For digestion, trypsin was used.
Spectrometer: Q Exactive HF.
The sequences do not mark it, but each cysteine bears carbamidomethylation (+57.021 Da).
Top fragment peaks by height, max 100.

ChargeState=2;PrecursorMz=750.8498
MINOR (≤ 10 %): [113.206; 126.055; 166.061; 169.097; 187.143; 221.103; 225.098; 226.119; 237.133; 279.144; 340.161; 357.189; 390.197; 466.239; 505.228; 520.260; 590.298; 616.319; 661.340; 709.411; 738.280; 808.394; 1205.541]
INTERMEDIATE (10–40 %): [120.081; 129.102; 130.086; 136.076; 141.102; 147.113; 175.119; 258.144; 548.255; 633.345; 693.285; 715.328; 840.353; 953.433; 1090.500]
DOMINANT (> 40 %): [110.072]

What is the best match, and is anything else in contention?
APQNHIFGMDNEK
Probability: 0.99
Also possible: -

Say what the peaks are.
{"110.072": "imm(H)", "120.081": "imm(F)", "129.102": "y1-H2O", "130.086": "y1-NH3", "141.102": "a2", "147.113": "y1", "169.097": "b2", "226.119": "int PQ", "258.144": "y2-H2O", "279.144": "b3-H2O", "340.161": "int PQN", "390.197": "y3", "505.228": "y4", "520.260": "a5", "548.255": "b5", "633.345": "a6", "661.340": "b6", "693.285": "y6", "715.328": "y12^2", "840.353": "y7", "953.433": "y8", "1090.500": "y9"}

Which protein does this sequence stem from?
VWFD domain-containing protein (DPMN_105036, A0A9D4H8U5), residues 1779 to 1791.

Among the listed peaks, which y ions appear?
y1, y3, y4, y6, y7, y8, y9 and y12.

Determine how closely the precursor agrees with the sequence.
By calculation the m/z is 750.8486, which means an error of +1.6 ppm.